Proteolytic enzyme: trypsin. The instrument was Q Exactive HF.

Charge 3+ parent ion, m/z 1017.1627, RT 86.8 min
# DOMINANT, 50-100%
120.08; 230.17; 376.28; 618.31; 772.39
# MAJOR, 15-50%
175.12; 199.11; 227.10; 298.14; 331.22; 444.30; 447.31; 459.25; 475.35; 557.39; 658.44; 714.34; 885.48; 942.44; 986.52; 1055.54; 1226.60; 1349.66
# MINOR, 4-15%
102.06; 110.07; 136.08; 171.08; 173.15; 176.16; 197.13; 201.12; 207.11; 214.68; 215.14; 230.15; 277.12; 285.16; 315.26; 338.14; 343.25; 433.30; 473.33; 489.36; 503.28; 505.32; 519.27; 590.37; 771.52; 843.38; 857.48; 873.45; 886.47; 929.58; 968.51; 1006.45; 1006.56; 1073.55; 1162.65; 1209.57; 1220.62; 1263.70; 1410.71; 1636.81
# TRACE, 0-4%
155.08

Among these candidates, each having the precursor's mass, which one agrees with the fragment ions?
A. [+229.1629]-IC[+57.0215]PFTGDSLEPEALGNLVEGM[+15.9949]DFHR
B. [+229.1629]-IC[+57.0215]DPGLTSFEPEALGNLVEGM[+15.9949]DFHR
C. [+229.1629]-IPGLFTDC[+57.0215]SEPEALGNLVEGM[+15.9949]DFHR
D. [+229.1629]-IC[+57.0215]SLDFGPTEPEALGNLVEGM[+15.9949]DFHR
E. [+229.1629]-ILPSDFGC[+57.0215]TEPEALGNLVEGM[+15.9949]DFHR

Candidate B. Matched fragment ions of the b and y series: 7 for A, 12 for B, 6 for C, 7 for D and 6 for E.

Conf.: 99%
Peak annotations:
- immonium E, 102.06
- immonium H, 110.07
- immonium F, 120.08
- y1+, 175.12
- tag ion, 230.17
- int. LGN, 285.16
- int. PEA, 298.14
- a1+, 315.26
- b1+, 343.25
- y3+, 459.25
- b2+, 503.28
- b3+, 618.31
- y6-CH4SO+, 714.34
- b5+, 772.39
- y7-CH4SO+, 843.38
- a6+, 857.48
- b6+, 885.48
- b7-H2O+, 968.51
- b7+, 986.52
- y8+, 1006.45
- b8-H2O+, 1055.54
- b8+, 1073.55
- b9+, 1220.62
- y11-CH4SO+, 1226.60
- b10+, 1349.66
- y13-CH4SO+, 1410.71
- y15-CH4SO+, 1636.81